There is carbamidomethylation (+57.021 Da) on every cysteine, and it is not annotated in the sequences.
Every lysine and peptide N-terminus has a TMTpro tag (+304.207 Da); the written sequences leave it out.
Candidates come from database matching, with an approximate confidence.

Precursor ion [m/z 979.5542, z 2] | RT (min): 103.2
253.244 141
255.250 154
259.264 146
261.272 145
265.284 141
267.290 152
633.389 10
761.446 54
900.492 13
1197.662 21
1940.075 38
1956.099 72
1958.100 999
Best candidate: QVTQPTVGMNFK (highly likely, 90%)
PTMs: only the fixed ones; Molecular formula: C75[13C]14H146N18[15N]4O24S; Explained intensity: 53%; Cleavages seen: 3 of 11; Measured neutral mass: 1957.094 Da; Termini: one end was not made by the enzyme; Order taken from the database: Q1-T3, P5-V7, G8-K12
Labelled peaks: y_5 900.492 | y_8 1197.662 | b_3 633.389 | b_4 761.446 | precursor 1958.100

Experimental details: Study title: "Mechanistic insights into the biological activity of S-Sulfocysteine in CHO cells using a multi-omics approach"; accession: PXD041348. This one is from Cricetulus griseus. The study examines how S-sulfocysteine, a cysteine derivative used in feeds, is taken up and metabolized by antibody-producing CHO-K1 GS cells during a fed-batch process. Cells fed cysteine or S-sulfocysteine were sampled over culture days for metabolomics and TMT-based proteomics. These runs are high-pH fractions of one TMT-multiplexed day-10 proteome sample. Sample conditions: run type: fraction series; strain: CHO-K1 GS; material: cells; extract: tryptic peptides, high pH reversed-phase fraction; fraction: fraction 4. Enzymatic digestion was performed using trypsin. Acquisition instrument: timsTOF Pro.